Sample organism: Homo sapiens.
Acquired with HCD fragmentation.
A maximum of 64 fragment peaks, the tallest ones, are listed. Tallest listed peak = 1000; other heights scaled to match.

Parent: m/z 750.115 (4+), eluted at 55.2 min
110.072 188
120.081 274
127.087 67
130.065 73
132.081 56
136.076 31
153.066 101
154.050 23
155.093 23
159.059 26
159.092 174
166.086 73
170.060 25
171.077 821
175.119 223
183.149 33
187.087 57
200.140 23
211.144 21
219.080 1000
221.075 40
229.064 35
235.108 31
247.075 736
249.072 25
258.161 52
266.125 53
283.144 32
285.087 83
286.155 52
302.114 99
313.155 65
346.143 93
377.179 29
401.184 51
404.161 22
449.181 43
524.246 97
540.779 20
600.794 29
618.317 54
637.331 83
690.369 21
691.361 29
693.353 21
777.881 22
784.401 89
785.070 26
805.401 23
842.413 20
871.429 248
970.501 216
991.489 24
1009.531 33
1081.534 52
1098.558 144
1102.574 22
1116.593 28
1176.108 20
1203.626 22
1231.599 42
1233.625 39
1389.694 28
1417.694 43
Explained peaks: y1 +R 175.12 | y3 +SD 377.18 | y4 +F 524.25 | y5 +L 637.33 | y6 +F 784.40 | y7 +S 871.43 | y8 +V 970.50 | y9 +Q 1098.56 | y10²⁺ +H 618.32 | y17²⁺ 1009.53 | y18²⁺ +W 1102.57 | y19²⁺ +F 1176.11 | y20²⁺ +D 1233.63 | b2 +DM 247.08 | b3 +V 346.14 | y9-NH3 1081.53 | y9-H2O²⁺ 540.78 | b2-H2O 229.06 | a2 219.08 | internal SF 235.11 | internal VW-CO 258.16 | internal HQ 266.13 | internal VW 286.16 | internal WD 302.11 | internal VWD 401.18 | internal WDF 449.18 | imm(H) 110.07 | imm(F) 120.08 | imm(W) 159.09
Peptide call: DMVWDFWSLRPESLHQVSFLFSDR, very high, 99%
Modifications: none
Cleavages seen: 15 of 23